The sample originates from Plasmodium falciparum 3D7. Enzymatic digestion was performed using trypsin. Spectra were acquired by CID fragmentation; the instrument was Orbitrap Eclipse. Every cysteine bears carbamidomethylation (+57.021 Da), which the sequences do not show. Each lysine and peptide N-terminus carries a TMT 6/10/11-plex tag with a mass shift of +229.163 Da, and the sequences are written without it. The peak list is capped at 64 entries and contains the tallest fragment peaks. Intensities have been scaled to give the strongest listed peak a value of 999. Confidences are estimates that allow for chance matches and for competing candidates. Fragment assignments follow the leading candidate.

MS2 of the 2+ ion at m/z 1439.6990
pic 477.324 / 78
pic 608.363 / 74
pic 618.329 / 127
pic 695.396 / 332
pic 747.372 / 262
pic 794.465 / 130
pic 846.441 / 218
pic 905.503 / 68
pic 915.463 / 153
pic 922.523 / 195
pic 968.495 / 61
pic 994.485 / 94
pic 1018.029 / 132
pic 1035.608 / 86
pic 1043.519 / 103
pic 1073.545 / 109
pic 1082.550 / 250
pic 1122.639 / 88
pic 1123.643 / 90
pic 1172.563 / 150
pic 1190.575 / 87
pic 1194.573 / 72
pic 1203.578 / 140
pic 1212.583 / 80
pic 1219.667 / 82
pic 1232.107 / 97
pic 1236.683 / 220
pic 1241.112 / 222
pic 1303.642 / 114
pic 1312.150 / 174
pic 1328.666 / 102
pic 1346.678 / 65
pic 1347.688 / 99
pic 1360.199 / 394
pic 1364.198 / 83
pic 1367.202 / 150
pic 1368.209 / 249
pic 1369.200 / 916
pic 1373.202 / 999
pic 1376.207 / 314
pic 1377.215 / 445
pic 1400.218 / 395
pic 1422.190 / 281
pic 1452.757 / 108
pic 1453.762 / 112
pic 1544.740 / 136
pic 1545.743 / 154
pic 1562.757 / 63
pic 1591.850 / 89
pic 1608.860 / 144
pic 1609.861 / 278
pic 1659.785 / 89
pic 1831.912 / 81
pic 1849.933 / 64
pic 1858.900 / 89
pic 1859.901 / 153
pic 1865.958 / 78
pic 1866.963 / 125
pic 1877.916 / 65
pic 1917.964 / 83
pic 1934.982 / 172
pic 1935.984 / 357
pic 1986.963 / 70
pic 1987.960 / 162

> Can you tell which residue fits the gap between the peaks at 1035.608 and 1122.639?
Difference 87.031, in line with serine (S) (residue mass 87.032).

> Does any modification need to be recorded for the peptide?
Yes - phosphorylation on S7.

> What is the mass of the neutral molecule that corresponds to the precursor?
The neutral mass is 2877.383 Da, from (m/z − 1.00728) × 2.

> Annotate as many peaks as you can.
477.324 y2, 608.363 y3, 618.329 b4, 695.396 y4, 747.372 b5, 794.465 y5, 846.441 b6, 905.503 y6-NH3, 915.463 b7-H3PO4, 922.523 y6, 1035.608 y7, 1043.519 b8-H3PO4, 1122.639 y8, 1123.643 y8 iso1, 1172.563 b9-H3PO4, 1219.667 y9-NH3, 1236.683 y9, 1328.666 b10-H3PO4, 1452.757 y11, 1453.762 y11 iso1, 1544.740 b12-H3PO4, 1545.743 b12-H3PO4 iso1, 1608.860 y12, 1609.861 y12 iso1, 1858.900 b15-H3PO4, 1859.901 b15-H3PO4 iso1, 1865.958 y14, 1866.963 y14 iso1, 1934.982 y15-H3PO4, 1935.984 y15-H3PO4 iso1, 1986.963 b16-H3PO4, 1987.960 b16-H3PO4 iso1

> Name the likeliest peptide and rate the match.
1) ASTEEVS(ph)QERSENSIQVSMTK 0.95

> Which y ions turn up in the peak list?
y2, y3, y4, y5, y6, y7, y8, y9, y11, y12 and y14.